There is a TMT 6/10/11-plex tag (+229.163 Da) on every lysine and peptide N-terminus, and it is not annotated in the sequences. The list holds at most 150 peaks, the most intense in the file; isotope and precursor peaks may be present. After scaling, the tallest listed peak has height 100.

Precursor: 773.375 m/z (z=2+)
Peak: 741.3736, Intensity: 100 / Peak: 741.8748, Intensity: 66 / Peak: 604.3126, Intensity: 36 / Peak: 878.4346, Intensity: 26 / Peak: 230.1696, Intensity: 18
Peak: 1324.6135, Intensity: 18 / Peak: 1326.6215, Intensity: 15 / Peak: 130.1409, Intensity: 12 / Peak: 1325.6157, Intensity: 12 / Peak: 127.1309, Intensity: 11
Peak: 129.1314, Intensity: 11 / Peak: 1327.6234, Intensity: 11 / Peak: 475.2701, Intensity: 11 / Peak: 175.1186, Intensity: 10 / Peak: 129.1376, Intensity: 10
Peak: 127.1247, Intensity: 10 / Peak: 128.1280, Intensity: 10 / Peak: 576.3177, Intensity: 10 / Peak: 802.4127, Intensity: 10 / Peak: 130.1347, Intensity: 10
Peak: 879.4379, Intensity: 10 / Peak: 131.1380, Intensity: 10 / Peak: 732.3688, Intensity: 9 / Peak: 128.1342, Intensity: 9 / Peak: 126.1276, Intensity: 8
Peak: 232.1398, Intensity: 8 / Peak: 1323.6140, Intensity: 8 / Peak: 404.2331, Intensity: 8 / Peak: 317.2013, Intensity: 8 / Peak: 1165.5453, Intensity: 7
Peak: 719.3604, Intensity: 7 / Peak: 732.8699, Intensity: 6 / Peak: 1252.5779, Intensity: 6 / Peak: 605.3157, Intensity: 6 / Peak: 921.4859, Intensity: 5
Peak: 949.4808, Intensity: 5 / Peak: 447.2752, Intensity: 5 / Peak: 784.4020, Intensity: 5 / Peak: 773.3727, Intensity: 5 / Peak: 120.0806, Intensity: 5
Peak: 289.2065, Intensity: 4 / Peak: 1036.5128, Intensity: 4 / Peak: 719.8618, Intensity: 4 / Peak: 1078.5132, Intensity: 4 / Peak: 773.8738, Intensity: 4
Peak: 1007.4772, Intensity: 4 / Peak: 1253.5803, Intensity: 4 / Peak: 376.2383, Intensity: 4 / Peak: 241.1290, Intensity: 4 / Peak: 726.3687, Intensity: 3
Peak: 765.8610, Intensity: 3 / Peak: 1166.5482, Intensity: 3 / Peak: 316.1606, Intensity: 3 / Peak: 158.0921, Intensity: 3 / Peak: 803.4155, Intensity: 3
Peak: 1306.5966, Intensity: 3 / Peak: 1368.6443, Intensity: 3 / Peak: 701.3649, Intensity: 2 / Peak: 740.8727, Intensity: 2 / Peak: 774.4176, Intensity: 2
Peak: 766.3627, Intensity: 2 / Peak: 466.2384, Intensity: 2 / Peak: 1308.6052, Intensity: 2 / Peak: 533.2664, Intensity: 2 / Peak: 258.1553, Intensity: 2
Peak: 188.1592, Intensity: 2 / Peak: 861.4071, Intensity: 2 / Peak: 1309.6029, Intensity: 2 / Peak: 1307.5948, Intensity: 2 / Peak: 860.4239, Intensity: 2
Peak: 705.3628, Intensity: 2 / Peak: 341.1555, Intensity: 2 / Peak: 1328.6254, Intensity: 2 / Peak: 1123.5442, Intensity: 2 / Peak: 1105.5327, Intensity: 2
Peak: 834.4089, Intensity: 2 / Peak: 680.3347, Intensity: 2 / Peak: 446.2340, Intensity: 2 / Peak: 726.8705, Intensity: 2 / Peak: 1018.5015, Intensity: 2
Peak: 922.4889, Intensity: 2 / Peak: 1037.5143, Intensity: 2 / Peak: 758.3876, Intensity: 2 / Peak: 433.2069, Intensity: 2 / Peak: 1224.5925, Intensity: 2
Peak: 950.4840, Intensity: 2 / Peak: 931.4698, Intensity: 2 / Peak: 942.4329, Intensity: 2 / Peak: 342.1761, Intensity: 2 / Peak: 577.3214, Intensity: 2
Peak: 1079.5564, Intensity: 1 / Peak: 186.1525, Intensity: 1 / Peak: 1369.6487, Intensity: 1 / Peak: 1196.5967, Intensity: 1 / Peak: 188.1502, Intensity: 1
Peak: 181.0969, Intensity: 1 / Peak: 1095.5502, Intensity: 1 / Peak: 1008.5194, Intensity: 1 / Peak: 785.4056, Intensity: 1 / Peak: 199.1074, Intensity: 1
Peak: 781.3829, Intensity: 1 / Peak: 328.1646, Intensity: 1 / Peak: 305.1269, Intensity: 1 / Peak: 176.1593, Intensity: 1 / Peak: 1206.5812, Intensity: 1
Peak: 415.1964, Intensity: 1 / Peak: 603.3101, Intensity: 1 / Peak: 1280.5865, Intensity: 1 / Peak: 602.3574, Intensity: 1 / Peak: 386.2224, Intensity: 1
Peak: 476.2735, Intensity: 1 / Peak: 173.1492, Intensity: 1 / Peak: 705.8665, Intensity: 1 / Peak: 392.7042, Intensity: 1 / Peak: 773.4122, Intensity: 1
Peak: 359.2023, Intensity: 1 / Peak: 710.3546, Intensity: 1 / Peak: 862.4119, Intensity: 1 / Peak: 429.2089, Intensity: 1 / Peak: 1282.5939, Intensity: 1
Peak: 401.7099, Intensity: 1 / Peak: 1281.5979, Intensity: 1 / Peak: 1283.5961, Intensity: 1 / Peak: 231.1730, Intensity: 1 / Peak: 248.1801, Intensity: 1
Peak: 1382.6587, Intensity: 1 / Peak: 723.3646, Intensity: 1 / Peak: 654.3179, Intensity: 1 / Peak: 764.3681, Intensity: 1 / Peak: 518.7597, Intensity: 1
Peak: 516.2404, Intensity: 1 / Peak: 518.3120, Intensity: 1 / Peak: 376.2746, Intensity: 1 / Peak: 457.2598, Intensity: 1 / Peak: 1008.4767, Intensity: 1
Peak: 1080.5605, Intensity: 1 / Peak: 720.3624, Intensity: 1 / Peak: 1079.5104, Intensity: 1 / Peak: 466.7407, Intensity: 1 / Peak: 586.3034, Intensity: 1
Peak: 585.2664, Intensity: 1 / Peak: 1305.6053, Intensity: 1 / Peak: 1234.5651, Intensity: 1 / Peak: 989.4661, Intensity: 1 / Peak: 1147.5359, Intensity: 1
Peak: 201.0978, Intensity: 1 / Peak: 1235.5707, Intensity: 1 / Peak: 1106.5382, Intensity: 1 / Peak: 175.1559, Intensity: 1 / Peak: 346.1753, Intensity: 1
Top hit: SSAEPTFSSTM(+15.99)R - firm
Mods: oxidation on M11 | Molecular formula: C61[13C]4H105N16[15N]O24S | Matched intensity: 73% | Bond coverage: 11 of 11 | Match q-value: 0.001 | Source protein: Short stop, isoform H (shot, A1Z9J3) | Protein positions: 8777-8788 | Precursor neutral mass: 1544.735 Da
What each peak is: 120.0806: immonium F, 126.1276: tag reporter, 127.1247: tag reporter, 127.1309: tag reporter, 128.1280: tag reporter, 128.1342: tag reporter, 129.1314: tag reporter, 129.1376: tag reporter, 130.1347: tag reporter, 130.1409: tag reporter, 131.1380: tag reporter, 158.0921: y1-NH3+, 175.1186: y1+, 230.1696: tag ion, 231.1730: tag ion iso1, 258.1553: y2-CH4SO+, 289.2065: a1+, 305.1269: y2-NH3+, 317.2013: b1+, 328.1646: int(PTF-H2O), 346.1753: int(PTF), 359.2023: y3-CH4SO+, 376.2383: a2+, 386.2224: b2-H2O+, 404.2331: b2+, 433.2069: int(PTFS), 446.2340: y4-CH4SO+, 447.2752: a3+, 457.2598: b3-H2O+, 475.2701: b3+, 476.2735: b3+ iso1, 533.2664: y5-CH4SO+, 576.3177: a4+, 577.3214: a4+ iso1, 586.3034: b4-H2O+, 604.3126: b4+, 605.3157: b4+ iso1, 680.3347: y6-CH4SO+, 701.3649: b5+, 741.3736: p-CH4SO++, 741.8748: p-CH4SO++ iso1, 764.3681: p-H2O++, 773.3727: p++, 773.8738: p++ iso1, 774.4176: a6+, 781.3829: y7-CH4SO+, 784.4020: b6-H2O+, 785.4056: b6-H2O+ iso1, 802.4127: b6+, 803.4155: b6+ iso1, 878.4346: y8-CH4SO+, 879.4379: y8-CH4SO+ iso1, 921.4859: a7+, 922.4889: a7+ iso1, 931.4698: b7-H2O+, 942.4329: y8+, 949.4808: b7+, 950.4840: b7+ iso1, 1007.4772: y9-CH4SO+, 1008.4767: y9-CH4SO+ iso1, 1008.5194: a8+, 1018.5015: b8-H2O+, 1036.5128: b8+, 1037.5143: b8+ iso1, 1078.5132: y10-CH4SO+, 1079.5104: y10-CH4SO+ iso1, 1095.5502: a9+, 1105.5327: b9-H2O+, 1106.5382: b9-H2O+ iso1, 1123.5442: b9+, 1165.5453: y11-CH4SO+, 1166.5482: y11-CH4SO+ iso1, 1196.5967: a10+, 1206.5812: b10-H2O+, 1224.5925: b10+

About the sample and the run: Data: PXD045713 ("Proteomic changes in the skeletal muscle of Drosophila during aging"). The sample was taken from Drosophila melanogaster. Sample details: run type: fraction series; strain: w1118; material: thorax (skeletal muscle), male; mixed conditions: age 1 week and 8 weeks; fraction: 4. Cleavage enzyme: trypsin. Setup: Orbitrap Fusion, HCD.